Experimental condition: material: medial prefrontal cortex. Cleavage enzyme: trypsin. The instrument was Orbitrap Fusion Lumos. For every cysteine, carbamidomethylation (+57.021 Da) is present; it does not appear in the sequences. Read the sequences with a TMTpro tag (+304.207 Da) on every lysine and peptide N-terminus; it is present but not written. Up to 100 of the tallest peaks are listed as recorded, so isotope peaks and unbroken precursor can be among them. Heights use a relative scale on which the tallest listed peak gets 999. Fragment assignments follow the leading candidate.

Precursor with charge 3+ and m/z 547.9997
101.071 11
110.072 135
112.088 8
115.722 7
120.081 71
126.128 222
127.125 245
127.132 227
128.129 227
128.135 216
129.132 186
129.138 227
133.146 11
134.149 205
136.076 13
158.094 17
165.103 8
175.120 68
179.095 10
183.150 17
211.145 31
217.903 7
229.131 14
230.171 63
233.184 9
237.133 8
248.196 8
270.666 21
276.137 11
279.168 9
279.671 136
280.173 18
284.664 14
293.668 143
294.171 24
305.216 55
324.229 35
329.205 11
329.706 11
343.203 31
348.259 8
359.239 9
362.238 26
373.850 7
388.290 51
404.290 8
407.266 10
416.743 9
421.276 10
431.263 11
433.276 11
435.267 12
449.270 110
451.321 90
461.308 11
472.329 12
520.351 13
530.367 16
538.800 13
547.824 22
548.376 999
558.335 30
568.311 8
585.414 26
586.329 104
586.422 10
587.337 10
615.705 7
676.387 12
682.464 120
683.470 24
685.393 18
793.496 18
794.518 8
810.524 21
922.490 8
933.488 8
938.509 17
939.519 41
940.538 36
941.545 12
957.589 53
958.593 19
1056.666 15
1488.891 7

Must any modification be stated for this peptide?
No, there is none to report.

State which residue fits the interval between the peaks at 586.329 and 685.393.
The gap is 99.064, which matches valine (V), residue mass 99.068.

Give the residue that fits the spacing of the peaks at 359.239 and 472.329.
A difference of 113.090 is observed; it matches leucine or isoleucine (L/I), residue mass 113.084.

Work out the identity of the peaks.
{"101.07": "immonium Q", "110.07": "immonium H", "112.09": "immonium R-17", "120.08": "immonium F", "126.13": "tag reporter", "127.13": "tag reporter", "127.13": "tag reporter", "128.13": "tag reporter", "128.14": "tag reporter", "129.13": "tag reporter", "129.14": "tag reporter", "133.15": "tag reporter", "134.15": "tag reporter", "158.09": "y1-17", "175.12": "y1", "183.15": "int PL-28", "211.15": "int PL", "229.13": "y2-17", "276.14": "int FQ", "284.66": "b3-18^2+", "293.67": "b3^2+", "294.17": "b3^2+ iso1", "305.22": "tag ion", "324.23": "int PLL", "343.20": "b4^2+", "359.24": "y3", "362.24": "b1", "416.74": "b5^2+", "421.28": "a2", "431.26": "b2-18", "449.27": "b2", "472.33": "y4", "558.34": "a3", "568.31": "b3-18", "585.41": "y5", "586.33": "b3", "586.42": "y5 iso1", "587.34": "b3 iso1", "682.46": "y6", "683.47": "y6 iso1", "685.39": "b4", "793.50": "y7-17", "810.52": "y7", "957.59": "y8", "958.59": "y8 iso1", "1056.67": "y9"}

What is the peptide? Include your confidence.
GSHVFQPLLIAR [0.99]

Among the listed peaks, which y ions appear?
y1, y3, y4, y5, y6, y7, y8 and y9.

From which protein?
Leucine-rich repeat LGI family member 4 (Lgi4, Q8K1S1), residues 452 to 463.

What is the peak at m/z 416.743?
m/z 416.743, ion b5^2+, the first 5 residues (GSHVF), charge 2+.

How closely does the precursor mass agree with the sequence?
m/z (calc) = 547.9968; error = +5.2 ppm.